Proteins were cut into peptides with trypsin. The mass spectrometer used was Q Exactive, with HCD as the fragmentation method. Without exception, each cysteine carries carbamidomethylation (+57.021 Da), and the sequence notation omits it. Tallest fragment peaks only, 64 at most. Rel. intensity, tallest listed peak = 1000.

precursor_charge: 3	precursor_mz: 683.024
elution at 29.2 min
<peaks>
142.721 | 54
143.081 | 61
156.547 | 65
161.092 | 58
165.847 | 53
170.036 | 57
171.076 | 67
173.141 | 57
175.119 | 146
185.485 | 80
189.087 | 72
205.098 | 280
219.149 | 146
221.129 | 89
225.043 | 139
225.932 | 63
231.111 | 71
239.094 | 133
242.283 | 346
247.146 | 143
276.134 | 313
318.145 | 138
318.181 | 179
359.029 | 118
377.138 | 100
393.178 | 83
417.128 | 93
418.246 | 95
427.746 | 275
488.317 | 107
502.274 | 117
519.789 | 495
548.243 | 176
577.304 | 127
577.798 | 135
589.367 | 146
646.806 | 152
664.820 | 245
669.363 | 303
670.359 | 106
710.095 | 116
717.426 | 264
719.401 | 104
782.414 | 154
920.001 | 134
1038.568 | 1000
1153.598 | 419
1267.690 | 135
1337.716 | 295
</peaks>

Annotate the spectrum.
y9 (1038.57); y9++ (519.79); y10 (1153.60); int(FGA) (276.13); y12++ (669.36); y12 (1337.72); int(FG) (205.10); y7++ (427.75); y6 (717.43); int(AFV) (318.18); int(FV-CO) (219.15); y1 (175.12); y5 (589.37); int(FV) (247.15); b3-H2O (318.15); y10++ (577.30); y4 (488.32); b4 (393.18); b2 (189.09); b2-H2O (171.08); a2 (161.09)

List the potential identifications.
1. STFGAFVAIDPSHQTISLR | very strong, 99%

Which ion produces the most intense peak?
m/z 1038.568 is identified as y9, representing the last 9 residues (PSHQTISLR), charge 1+.

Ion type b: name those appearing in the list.
b2 and b4.